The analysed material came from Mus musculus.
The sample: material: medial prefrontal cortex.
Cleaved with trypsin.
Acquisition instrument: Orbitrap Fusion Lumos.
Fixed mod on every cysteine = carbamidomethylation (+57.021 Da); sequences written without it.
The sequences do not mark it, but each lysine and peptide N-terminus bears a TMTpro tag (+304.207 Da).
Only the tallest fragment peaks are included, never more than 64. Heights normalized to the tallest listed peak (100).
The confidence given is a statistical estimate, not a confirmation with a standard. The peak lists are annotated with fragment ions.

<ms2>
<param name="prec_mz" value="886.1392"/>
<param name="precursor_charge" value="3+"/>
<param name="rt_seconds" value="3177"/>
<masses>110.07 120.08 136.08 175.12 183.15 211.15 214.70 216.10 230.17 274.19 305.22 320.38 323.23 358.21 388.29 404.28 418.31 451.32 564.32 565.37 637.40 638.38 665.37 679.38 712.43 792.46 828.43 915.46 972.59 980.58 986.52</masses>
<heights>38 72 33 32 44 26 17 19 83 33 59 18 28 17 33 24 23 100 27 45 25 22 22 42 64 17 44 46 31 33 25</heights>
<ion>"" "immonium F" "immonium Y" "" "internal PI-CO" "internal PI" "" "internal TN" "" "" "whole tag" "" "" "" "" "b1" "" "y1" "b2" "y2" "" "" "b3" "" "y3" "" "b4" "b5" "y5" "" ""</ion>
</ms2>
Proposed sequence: VCTYSAGTDTNPIFLFNK
Match confidence: almost certain
Other contenders: none in contention
PTMs: only the fixed ones
Chemical formula: C108[13C]14H188N24[15N]4O35S
Mass error: +3.5 ppm
Bond coverage: 9 of 17
Protein match: RB1-inducible coiled-coil protein 1 (Rb1cc1, Q9ESK9)
Measured neutral mass: 2655.396 Da
Residues the ladder does not order: A6-I13, F14-L15